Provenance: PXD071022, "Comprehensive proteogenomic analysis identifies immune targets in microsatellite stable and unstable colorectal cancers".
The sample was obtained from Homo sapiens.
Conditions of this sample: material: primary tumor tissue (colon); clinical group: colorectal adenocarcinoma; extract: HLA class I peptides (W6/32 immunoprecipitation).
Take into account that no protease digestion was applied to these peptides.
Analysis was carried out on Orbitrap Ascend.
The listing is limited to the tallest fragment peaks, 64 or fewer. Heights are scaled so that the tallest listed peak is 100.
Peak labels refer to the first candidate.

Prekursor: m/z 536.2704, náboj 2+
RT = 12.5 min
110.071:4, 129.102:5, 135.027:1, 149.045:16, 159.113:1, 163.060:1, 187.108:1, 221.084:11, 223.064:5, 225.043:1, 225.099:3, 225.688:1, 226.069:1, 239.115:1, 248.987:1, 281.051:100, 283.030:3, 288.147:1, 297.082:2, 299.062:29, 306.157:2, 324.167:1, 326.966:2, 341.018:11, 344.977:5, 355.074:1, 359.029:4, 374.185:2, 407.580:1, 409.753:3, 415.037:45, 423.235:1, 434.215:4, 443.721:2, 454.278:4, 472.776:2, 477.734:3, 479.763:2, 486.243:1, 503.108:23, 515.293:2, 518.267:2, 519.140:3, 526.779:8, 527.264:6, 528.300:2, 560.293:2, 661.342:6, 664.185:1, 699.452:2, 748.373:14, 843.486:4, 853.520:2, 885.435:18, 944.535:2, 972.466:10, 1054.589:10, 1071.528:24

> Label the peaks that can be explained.
423.235 = y3, 560.293 = y4, 661.342 = y5, 748.373 = y6, 885.435 = y7, 972.466 = y8, 187.108 = b2, 324.167 = b3, 434.215 = y7-H2O++, 477.734 = y8-H2O++, 306.157 = b3-H2O, 159.113 = a2, 527.264 = prec-H2O++, 1071.528 = prec, 110.071 = immonium H

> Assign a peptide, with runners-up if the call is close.
VSHSTHRTF (confidence 99%)
Probably co-isolated: KTKVNKHAF/2 at m/z 536.82, with 374.185 = y3, 699.452 = b6, 843.486 = y7, 944.535 = y8